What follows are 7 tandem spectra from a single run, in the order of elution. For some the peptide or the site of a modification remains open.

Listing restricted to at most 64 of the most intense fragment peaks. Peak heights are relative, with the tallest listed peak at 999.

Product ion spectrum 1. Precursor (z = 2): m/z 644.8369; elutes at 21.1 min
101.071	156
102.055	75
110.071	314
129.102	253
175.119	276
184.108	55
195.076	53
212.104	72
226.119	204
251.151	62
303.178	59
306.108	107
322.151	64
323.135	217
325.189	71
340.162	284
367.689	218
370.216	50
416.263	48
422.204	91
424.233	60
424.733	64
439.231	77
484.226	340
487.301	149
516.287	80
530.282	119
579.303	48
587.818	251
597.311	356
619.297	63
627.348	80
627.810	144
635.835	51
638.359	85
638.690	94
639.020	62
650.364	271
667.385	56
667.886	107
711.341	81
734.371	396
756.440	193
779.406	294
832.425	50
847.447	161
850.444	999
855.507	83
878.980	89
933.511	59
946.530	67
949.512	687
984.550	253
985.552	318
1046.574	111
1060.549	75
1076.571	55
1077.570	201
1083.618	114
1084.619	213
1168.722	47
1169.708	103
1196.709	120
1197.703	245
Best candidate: no confident match
A peptide near this m/z would explain some peaks: RIIQSTGVEVIHLGHDR, 3+, precursor 644.03. Ions: 175.12 -> y1+ | 484.23 -> y4+ | 597.31 -> y5+ | 734.37 -> y6+ | 756.44 -> b7+ | 847.45 -> y7+ | 855.51 -> b8+ | 984.55 -> b9+ | 1083.62 -> b10+

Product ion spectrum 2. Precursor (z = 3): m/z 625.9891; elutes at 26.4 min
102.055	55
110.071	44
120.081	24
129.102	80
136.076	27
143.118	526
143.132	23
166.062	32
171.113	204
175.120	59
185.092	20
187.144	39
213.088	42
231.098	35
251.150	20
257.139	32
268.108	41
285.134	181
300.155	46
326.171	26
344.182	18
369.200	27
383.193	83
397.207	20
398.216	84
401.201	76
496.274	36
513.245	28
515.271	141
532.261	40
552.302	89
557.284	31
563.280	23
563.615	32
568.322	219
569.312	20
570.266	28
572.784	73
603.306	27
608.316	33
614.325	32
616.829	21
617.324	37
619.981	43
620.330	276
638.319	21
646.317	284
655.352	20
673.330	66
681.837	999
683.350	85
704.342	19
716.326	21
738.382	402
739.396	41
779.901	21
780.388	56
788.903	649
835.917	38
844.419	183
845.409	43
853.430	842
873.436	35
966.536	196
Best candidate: unknown
A peptide near this m/z would explain some peaks: FHLDGIPPAQR, 2+, precursor 625.84. Ions: 175.12 -> y1+ | 285.13 -> b2+ | 398.22 -> b3+ | 513.25 -> b4+ | 568.32 -> y5+ | 570.27 -> b5+ | 683.35 -> b6+ | 966.54 -> y9+

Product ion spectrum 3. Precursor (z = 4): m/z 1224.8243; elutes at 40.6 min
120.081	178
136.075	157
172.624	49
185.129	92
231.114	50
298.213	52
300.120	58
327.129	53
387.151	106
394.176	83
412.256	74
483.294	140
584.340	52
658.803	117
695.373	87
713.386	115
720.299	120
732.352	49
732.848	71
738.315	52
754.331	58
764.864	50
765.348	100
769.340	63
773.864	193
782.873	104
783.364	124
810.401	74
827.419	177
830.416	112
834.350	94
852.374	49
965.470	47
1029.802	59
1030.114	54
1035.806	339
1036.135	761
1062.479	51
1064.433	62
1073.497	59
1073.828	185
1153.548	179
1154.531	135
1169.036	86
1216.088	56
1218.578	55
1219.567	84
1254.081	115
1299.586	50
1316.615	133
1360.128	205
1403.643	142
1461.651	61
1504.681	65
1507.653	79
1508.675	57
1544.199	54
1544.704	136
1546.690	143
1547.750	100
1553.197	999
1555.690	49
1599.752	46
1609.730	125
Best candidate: none found

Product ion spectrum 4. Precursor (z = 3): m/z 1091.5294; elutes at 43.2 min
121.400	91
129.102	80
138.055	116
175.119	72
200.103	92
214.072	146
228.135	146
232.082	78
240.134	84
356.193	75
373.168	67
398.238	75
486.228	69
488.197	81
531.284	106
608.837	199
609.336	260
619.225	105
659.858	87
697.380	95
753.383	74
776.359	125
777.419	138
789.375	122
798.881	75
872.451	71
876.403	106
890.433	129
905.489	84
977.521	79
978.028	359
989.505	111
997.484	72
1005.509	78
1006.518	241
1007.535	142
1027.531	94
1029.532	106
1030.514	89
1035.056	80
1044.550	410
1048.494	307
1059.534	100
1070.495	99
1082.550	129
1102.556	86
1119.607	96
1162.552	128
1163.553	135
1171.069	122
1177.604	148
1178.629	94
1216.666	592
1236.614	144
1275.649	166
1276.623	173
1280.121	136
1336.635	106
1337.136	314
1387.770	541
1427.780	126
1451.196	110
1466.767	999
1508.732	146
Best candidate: ASVDDLNSMYVRTDAGEMTPITQFVNLER
Confidence in the match: highly likely, 90%
Precursor mass error: +5.3 ppm; Bond coverage: 10 of 28; Order taken from the database: A1-D4, N7-T19, F24-V25, N26-E28
Peak identities: 175.12 -> y1+ | 240.13 -> b3-H2O+ | 373.17 -> b4+ | 488.20 -> b5+ | 531.28 -> y4+ | 608.84 -> y10++ | 609.34 -> y10++ M+1 | 777.42 -> y6+ | 905.49 -> y7+ | 989.51 -> y8-NH3+ | 1006.52 -> y8+ | 1030.51 -> y18-H2O++ | 1119.61 -> y9+ | 1216.67 -> y10+ | 1336.64 -> y23++ | 1337.14 -> y23++ M+1

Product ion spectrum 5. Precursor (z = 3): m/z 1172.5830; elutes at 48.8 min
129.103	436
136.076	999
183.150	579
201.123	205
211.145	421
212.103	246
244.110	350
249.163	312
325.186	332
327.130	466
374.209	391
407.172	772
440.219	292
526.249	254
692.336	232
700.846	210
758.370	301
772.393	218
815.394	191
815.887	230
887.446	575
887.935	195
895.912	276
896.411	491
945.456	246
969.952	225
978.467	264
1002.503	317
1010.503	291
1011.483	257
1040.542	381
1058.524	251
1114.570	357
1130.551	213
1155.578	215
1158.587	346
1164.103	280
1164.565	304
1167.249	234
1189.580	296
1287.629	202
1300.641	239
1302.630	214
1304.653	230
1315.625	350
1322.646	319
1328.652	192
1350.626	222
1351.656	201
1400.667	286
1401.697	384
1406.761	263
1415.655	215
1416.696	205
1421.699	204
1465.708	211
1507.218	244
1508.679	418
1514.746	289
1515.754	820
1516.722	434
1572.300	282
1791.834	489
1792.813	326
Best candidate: not identified

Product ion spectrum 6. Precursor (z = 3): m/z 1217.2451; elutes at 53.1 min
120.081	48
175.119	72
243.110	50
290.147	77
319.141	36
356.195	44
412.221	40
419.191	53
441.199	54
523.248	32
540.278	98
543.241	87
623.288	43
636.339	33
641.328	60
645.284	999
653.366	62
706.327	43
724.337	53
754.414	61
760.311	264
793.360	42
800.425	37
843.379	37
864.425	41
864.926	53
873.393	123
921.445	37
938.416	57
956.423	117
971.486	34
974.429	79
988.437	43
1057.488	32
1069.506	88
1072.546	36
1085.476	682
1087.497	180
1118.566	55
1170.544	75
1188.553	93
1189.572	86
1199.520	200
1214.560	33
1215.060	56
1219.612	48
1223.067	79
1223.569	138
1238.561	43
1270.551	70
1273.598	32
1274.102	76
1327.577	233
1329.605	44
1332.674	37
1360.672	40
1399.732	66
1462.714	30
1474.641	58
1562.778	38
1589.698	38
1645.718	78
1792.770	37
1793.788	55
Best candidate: unknown

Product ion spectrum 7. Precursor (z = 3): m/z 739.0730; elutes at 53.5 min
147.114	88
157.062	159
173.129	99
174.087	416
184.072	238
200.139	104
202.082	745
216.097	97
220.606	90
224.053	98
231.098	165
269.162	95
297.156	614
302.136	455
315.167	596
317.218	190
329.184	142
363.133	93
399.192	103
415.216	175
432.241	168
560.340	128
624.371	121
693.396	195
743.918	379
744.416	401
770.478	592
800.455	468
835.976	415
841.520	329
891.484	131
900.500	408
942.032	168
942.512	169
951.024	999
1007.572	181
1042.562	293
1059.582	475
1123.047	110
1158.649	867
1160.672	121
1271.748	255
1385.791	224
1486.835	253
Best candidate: unknown

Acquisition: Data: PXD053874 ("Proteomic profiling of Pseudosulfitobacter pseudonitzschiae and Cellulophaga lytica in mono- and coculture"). Species in the dataset: Cellulophaga lytica and Pseudosulfitobacter pseudonitzschiae. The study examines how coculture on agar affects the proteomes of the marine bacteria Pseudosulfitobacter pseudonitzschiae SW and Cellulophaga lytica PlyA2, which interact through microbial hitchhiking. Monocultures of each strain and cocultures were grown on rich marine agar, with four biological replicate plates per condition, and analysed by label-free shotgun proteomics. For digestion, trypsin was used. Instrument: Orbitrap Exploris 480, HCD.